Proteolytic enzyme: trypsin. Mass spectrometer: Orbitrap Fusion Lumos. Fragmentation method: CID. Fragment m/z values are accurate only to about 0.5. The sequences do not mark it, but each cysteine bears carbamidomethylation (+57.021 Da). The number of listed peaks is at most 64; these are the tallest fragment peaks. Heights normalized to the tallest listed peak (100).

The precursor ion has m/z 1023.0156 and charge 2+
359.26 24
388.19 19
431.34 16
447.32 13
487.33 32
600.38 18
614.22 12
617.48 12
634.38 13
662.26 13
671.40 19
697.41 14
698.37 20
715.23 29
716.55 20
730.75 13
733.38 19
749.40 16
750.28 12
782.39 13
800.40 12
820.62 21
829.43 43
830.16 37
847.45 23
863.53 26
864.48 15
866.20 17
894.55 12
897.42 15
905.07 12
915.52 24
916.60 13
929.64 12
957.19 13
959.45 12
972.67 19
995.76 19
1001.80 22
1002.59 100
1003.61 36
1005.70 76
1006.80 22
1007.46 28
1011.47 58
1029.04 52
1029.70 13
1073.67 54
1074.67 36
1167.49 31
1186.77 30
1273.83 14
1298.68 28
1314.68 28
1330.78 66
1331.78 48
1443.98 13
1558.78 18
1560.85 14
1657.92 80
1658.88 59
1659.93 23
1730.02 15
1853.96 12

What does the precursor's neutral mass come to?
Applying (m/z − 1.00728) × 2 yields 2044.017 Da.

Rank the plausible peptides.
TSQAPTEGSLASDEALQALR 0.99

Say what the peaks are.
359.26: y3
388.19: b4
487.33: y4
600.38: y5
671.40: y6
697.41: b7-H2O
698.37: b7-NH3
800.40: y7
820.62: y16-H2O²⁺
829.43: y16²⁺
915.52: y8
916.60: y8 M+1
972.67: y19²⁺ or b10
1002.59: y9
1003.61: y9 M+1
1073.67: y10
1074.67: y10 M+1
1186.77: y11
1273.83: y12
1330.78: y13
1331.78: y13 M+1
1558.78: b16
1560.85: y15
1657.92: y16
1658.88: y16 M+1
1853.96: b19-NH3

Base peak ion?
Assignment for m/z 1002.59: y9, i.e. the last 9 residues (SDEALQALR), charge 1+.

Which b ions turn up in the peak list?
b4 and b16.

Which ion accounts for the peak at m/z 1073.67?
Ion: y10. m/z: 1073.67. Corresponds to the last 10 residues (ASDEALQALR), charge 1+.